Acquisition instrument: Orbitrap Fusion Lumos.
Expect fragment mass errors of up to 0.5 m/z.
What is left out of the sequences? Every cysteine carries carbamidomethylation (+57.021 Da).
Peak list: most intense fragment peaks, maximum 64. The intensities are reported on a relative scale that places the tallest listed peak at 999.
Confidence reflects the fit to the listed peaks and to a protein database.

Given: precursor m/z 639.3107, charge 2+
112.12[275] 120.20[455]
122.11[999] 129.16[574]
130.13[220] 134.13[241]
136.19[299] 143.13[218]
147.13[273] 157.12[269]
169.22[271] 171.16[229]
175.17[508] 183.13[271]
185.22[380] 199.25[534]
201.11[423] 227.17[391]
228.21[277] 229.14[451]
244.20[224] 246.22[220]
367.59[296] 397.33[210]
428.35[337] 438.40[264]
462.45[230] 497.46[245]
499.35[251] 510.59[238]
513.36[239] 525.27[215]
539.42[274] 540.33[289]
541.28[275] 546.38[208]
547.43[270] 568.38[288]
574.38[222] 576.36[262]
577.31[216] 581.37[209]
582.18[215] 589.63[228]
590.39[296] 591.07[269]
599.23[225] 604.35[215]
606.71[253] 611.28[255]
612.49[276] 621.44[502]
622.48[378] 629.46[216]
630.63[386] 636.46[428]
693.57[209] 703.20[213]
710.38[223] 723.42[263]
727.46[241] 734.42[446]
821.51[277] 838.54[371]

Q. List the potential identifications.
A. LDIDSPPIT(ph)AR - probable

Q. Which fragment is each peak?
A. 175.17 is y1, 246.22 is y2, 540.33 is y4, 734.42 is y6, 821.51 is y7, 525.27 is y9^2, 229.14 is b2, 157.12 is y1-18, 539.42 is y5-98, 636.46 is y6-98, 723.42 is y7-98, 838.54 is y8-98, 201.11 is a2, 590.39 is precursor-98^2, 630.63 is precursor-18^2

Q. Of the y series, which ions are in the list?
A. y1, y2, y4, y6, y7 and y9.